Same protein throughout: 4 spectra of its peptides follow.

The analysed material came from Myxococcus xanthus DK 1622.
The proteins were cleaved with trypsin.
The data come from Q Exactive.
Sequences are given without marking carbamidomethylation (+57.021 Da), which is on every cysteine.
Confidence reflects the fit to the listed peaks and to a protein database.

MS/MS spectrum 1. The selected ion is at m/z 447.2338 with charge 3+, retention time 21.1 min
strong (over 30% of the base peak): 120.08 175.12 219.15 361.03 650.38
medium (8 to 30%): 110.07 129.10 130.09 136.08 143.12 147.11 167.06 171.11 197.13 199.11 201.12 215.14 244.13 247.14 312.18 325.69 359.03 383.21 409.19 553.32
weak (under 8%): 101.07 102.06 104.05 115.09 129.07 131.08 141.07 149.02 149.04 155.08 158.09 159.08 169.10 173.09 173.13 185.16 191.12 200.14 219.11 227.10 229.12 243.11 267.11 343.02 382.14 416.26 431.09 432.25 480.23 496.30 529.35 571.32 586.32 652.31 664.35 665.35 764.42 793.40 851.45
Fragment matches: 101.07 int AG-CO; 110.07 imm(H); 120.08 imm(F); 129.07 int AG; 143.12 int GL-CO; 155.08 int PG; 158.09 y1-NH3; 171.11 int GL; 175.12 y1; 191.12 int FA-CO; 219.11 int FA; 219.15 a2; 243.11 int AGN; 247.14 b2; 312.18 y2; 325.69 y6++; 383.21 y3; 496.30 y4; 553.32 y5; 650.38 y6; 764.42 y7; 851.45 y8
Best match: VFAGNSNPGLAHR
ID confidence: firm, 99%

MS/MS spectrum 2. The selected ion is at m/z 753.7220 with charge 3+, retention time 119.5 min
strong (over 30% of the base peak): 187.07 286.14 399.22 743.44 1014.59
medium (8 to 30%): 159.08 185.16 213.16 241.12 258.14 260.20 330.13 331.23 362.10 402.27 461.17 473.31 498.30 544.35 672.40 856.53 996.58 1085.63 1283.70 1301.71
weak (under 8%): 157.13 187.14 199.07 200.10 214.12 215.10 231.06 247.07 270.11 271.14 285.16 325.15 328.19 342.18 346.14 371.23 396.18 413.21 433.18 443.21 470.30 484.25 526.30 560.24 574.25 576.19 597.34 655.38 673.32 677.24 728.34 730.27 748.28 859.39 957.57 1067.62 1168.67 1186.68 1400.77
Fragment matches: 159.08 a2; 185.16 int VL-CO; 187.07 b2; 200.10 int AQ; 213.16 int VL; 214.12 int AAA; 215.10 int VD; 231.06 int DD; 247.07 int DM; 258.14 a3; 260.20 y2; 271.14 int AQA; 285.16 int AAAA; 286.14 b3; 328.19 int LVD; 330.13 int VDD; 331.23 y3; 342.18 int AQAA; 346.14 int DMV; 362.10 int DDM; 371.23 a4; 399.22 b4; 402.27 y4; 443.21 int LVDD; 461.17 int VDDM; 473.31 y5; 544.35 y6; 655.38 y7-NH3; 672.40 y7; 728.34 b7; 743.44 y8; 856.53 y9; 859.39 b8; 957.57 y10; 996.58 y11-H2O; 1014.59 y11; 1067.62 y12-H2O; 1085.63 y12; 1168.67 y13-H2O; 1186.68 y13; 1283.70 y14-H2O; 1301.71 y14; 1400.77 y15
Best match: DAVLVDDMVDTAGTLAQAAAALK
ID confidence: firm, 99%

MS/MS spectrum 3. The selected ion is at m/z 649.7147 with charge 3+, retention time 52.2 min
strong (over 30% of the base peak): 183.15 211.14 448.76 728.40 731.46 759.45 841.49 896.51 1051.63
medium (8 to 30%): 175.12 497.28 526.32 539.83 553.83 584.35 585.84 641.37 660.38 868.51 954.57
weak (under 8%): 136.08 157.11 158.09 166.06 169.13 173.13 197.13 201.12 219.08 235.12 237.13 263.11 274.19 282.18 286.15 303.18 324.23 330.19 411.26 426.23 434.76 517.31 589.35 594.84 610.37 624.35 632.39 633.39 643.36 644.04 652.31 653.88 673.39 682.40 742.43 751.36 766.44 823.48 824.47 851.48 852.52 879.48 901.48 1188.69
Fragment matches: 136.08 imm(Y); 157.11 y1-H2O; 158.09 y1-NH3; 173.13 int LS-CO; 175.12 y1; 183.15 int PI-CO; 201.12 int LS; 211.14 int PI; 235.12 int HP; 237.13 int VH; 282.18 int PAI; 286.15 y2-NH3; 303.18 y2; 324.23 int PIL; 411.26 int PILS; 448.76 b8++; 497.28 b9++; 517.31 y10-H2O++; 526.32 y10++; 553.83 b10++; 584.35 y5; 585.84 y11-H2O++; 589.35 b5; 594.84 y11++; 610.37 b11++; 624.35 y6-NH3; 641.37 y6; 643.36 b6-NH3; 644.04 parent-NH3+++; 653.88 b12++; 660.38 b6; 673.39 b13-H2O++; 682.40 b13++; 728.40 y7; 731.46 a7; 742.43 b7-NH3; 759.45 b7; 766.44 b15++; 823.48 y8-H2O; 824.47 y8-NH3; 841.49 y8; 868.51 a8; 879.48 b8-NH3; 896.51 b8; 954.57 y9; 1051.63 y10; 1188.69 y11
Best match: RVVAYAVHPILSGPAIQR
ID confidence: firm, 99%

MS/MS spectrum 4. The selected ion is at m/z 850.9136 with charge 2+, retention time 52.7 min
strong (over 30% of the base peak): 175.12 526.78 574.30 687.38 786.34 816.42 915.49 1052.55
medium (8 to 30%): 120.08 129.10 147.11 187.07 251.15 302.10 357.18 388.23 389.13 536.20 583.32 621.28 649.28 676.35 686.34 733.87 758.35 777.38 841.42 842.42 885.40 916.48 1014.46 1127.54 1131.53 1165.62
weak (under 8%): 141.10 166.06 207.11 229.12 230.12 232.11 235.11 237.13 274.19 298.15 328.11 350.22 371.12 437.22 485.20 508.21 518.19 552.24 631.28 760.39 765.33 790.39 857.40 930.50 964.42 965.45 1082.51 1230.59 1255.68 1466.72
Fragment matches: 120.08 imm(F); 175.12 y1; 187.07 int GE; 207.11 a2; 229.12 int VE; 235.11 b2; 237.13 int HV; 251.15 int IH; 274.19 y2; 302.10 int DGE; 350.22 int IHV; 388.23 y3; 389.13 int SDGE; 437.22 int GEIH; 508.21 a5; 518.19 b5-H2O; 526.78 y9++; 536.20 b5; 574.30 y5; 583.32 y10++; 621.28 a6; 631.28 b6-H2O; 649.28 b6; 676.35 y12++; 687.38 y6; 733.87 y13++; 758.35 a7; 777.38 y14++; 786.34 b7; 816.42 y7; 885.40 b8; 915.49 y8; 1014.46 b9; 1052.55 y9; 1127.54 b10; 1165.62 y10; 1466.72 y13
Best match: FSDGEIHVEIGENVR
ID confidence: firm, 99%

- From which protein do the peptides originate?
  Ribose-phosphate pyrophosphokinase (prs, Q1D294).

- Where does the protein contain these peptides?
  VFAGNSNPGLAHR (8-20), FSDGEIHVEIGENVR (37-51), DAVLVDDMVDTAGTLAQAAAALK (217-239), RVVAYAVHPILSGPAIQR (245-262).

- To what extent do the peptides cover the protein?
  69 of 316 residues; coverage 22%.